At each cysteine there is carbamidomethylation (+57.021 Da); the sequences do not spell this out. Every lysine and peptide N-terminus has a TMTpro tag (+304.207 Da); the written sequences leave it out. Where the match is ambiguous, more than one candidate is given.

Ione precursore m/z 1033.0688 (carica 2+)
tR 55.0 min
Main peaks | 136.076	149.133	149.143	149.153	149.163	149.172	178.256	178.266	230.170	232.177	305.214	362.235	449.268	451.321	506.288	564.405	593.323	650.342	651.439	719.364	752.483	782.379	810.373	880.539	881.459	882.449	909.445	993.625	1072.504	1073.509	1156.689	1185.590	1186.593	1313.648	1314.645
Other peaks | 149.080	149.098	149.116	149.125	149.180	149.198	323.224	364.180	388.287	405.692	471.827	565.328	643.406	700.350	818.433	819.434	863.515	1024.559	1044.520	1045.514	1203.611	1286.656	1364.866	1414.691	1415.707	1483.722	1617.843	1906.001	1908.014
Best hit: GSGSGCVYLQTSLK 0.99
Modifications: only the fixed ones | Molecular formula: C77[13C]14H151N19[15N]4O28S | Theoretical neutral mass: 2064.1171 Da | Precursor error: +2.9 ppm | Intensity explained: 62% | Backbone bonds with an ion: 13 of 13 | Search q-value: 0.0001 | Protein match: Pregnancy zone protein (Pzp, Q61838) | Neutral mass: 2064.123 Da | Order not fixed by the main ion series: none
Interpreted peaks: [(136.076, "Y immonium"), (305.214, "tag ion"), (362.235, "b1+"), (449.268, "b2+"), (451.321, "y1+"), (506.288, "b3+"), (564.405, "y2+"), (565.328, "a4+"), (593.323, "b4+"), (650.342, "b5+"), (651.439, "y3+"), (752.483, "y4+"), (782.379, "a6+"), (810.373, "b6+"), (863.515, "y5-NH3+"), (880.539, "y5+"), (909.445, "b7+"), (993.625, "y6+"), (1024.559, "p-NH3++"), (1072.504, "b8+"), (1073.509, "b8+ iso1"), (1156.689, "y7+"), (1185.590, "b9+"), (1186.593, "b9+ iso1"), (1313.648, "b10+"), (1314.645, "b10+ iso1"), (1414.691, "b11+"), (1483.722, "b12-H2O+")]

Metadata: The biological material was derived from Mus musculus. Conditions of this sample: material: heart. Proteolysis: trypsin. Instrument used: Orbitrap Fusion Lumos. Fragmentation used: HCD.